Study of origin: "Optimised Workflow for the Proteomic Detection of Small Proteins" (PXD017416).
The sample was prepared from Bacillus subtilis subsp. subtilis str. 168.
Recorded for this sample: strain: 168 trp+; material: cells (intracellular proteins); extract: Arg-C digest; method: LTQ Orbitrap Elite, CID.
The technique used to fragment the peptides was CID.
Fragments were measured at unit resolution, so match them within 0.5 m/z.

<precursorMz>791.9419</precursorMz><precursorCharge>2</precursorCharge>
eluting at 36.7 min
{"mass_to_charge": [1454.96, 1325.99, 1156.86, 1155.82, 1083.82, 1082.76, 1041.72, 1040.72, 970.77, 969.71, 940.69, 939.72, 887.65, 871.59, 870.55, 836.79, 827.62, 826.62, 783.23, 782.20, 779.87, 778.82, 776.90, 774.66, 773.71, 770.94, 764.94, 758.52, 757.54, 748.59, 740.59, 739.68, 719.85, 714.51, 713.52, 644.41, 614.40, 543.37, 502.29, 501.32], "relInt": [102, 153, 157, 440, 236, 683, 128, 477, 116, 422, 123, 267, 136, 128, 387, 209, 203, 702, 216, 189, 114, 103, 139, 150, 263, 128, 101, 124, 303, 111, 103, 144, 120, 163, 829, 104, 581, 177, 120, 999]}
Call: KEAVDTLIVIPNDR
Assignment confidence: very high, 99%
Theoretical neutral mass: 1581.8726 Da
Precursor mass error: -2.1 ppm
Explained intensity: 81%
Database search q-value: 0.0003
From protein: Cell division protein FtsZ (ftsZ, P17865)
Protein positions: 155-168
Species: Bacillus subtilis
Observed mass: 1581.869 Da
Peptide ends: one end was not made by the enzyme
Order taken from the database: A3-V4, P11-R14
Peak identities:
* 501.32 = y4
* 713.52 = y6
* 826.62 = y7
* 1082.76 = b10
* 614.40 = y5
* 1040.72 = y9
* 1155.82 = y10
* 969.71 = b9
* 870.55 = b8
* 757.54 = b7
* 939.72 = y8
* 1083.82 = b10 isotope
* 783.23 = parent-H2O(2+)
* 827.62 = y7 isotope
* 543.37 = b5
* 714.51 = y6 isotope
* 1156.86 = y10 isotope
* 1325.99 = y12
* 1041.72 = y9 isotope
* 871.59 = b8 isotope
* 758.52 = b7 isotope
* 940.69 = y8 isotope
* 502.29 = y4 isotope
* 970.77 = b9 isotope
* 644.41 = b6
* 1454.96 = y13